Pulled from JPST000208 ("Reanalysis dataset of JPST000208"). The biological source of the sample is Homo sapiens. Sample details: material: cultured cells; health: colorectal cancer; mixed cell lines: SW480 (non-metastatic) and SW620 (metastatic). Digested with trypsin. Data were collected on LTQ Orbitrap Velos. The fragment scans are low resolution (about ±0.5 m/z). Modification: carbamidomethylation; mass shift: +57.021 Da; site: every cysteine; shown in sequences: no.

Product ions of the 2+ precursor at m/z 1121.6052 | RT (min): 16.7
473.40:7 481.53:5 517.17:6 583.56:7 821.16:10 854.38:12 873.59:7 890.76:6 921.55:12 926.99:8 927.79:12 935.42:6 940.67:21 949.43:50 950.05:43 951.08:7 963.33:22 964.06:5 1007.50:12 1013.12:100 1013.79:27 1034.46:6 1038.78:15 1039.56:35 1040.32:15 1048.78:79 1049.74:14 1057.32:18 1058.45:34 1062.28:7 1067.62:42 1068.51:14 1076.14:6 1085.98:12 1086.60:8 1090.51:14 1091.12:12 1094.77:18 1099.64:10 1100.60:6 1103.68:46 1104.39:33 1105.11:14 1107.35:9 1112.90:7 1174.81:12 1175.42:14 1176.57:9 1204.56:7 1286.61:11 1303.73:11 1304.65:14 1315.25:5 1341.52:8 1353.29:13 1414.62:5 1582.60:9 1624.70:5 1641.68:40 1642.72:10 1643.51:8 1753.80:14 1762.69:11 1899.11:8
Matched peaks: 854.38 is y7, 1175.42 is y10, 1303.73 is y11, 1641.68 is y14, 949.43 is y16++, 1057.32 is y18++, 1067.62 is b9, 1762.69 is b15, 963.33 is b16++, 1013.12 is b17++, 1286.61 is y11-NH3, 1414.62 is y12-NH3, 1624.70 is y14-NH3, 940.67 is y16-H2O++, 921.55 is b8-H2O, 1039.56 is b18-H2O++ or a9, 1048.78 is b18++ or y18-H2O++, 1068.51 is b9 13C, 1176.57 is y10 13C, 1642.72 is y14 13C
Match: KTDKQPLQKPSHCTIYVAK
Probability: 99%
Modifications: only the fixed ones | Elemental formula: C99H164N28O29S | Calculated mass: 2241.1940 Da | Precursor mass error: +0.8 ppm | Explained intensity: 49% | Bond coverage: 9 of 18 | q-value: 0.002 | Source protein: Leucine--tRNA ligase, cytoplasmic (LARS1, Q9P2J5) | Position in protein: 924-942